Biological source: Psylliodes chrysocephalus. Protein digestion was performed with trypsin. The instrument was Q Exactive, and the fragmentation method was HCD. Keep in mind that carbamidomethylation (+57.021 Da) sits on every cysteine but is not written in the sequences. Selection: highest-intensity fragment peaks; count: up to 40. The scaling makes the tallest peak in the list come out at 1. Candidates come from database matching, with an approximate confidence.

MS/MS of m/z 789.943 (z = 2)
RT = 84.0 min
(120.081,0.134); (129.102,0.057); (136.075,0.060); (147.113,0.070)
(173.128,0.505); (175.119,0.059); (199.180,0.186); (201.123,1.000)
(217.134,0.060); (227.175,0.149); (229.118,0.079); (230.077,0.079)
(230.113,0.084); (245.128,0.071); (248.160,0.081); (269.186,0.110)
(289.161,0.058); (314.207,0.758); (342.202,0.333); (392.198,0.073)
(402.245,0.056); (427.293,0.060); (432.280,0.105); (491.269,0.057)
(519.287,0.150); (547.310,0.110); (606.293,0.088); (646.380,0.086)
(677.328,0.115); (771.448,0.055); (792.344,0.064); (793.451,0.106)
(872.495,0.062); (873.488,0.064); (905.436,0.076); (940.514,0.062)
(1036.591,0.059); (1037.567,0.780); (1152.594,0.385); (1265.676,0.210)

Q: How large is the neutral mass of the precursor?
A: Multiplying (m/z − 1.00728) by 2 gives a neutral mass of 1577.871 Da.

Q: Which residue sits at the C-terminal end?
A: Lysine (K)

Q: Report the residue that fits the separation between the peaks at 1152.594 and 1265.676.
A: The separation is 113.082, consistent with leucine or isoleucine (L/I) at residue mass 113.084.

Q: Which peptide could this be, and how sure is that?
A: {"SLLLDPFFVN[Deamidated]AITK": 0.99}

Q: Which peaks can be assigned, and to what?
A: y(1) = 147.113 | y(2) = 248.160 | y(4) = 432.280 | y(5) = 547.310 | y(6) = 646.380 | y(7) = 793.451 | y(8) = 940.514 | y(9) = 1037.567 | y(9)++ = 519.287 | y(10) = 1152.594 | y(11) = 1265.676 | b(2) = 201.123 | b(3) = 314.207 | b(4) = 427.293 | y(1)-H2O = 129.102 | a(2) = 173.128 | LL-CO internal = 199.180 | PF-CO internal = 217.134 | LL internal = 227.175 | LD internal = 229.118 | PF internal = 245.128 | LLD internal = 342.202 | PFF internal = 392.198 | PFFV internal = 491.269 | PFFVN[Deamidated] internal = 606.293 | PFFVN[Deamidated]A internal = 677.328 | imm F = 120.081